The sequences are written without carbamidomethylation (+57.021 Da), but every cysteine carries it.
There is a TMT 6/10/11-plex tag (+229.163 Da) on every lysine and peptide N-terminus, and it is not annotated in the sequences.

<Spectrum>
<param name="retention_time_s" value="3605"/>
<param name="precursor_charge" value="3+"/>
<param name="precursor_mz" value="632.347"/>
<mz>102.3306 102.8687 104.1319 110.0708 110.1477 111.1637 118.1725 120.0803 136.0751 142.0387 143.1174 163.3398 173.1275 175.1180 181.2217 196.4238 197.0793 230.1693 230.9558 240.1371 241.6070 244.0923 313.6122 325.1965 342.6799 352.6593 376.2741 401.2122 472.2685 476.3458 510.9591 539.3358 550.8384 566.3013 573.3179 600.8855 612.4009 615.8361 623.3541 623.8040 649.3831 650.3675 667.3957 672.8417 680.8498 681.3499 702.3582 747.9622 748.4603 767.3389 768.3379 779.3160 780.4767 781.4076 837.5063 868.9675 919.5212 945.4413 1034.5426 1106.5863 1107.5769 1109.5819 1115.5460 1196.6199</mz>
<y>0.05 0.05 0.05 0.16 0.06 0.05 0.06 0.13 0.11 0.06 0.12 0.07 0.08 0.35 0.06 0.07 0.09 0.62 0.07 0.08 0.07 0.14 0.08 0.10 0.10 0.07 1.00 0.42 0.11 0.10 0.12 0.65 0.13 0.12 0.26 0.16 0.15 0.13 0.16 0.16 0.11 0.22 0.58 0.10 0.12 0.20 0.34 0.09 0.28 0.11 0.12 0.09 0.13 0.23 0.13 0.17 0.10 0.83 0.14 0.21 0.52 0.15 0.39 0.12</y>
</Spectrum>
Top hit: NAGTEQDLGIQYK
Posterior probability: 0.99
Molecular formula: C77[13C]8H137N19[15N]2O27; Cleavages seen: 9 of 12; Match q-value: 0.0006; Species: Felis catus; Residues the ladder does not order: N1-G3, Q6-D7
Annotated peaks: 136.08 -> Y immonium; 230.17 -> intact tag; 376.27 -> y1; 472.27 -> b3; 539.34 -> y2; 573.32 -> b4; 649.38 -> y3-H2O; 650.37 -> y3-NH3; 667.40 -> y3; 702.36 -> b5; 780.48 -> y4; 837.51 -> y5; 945.44 -> b7; 1115.55 -> b9

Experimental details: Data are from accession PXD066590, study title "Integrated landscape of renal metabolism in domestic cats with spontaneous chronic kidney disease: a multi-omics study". Sample from Felis catus. The sample: material: kidney medulla. The digestion used trypsin. Mass spectrometer used: Orbitrap Fusion Lumos.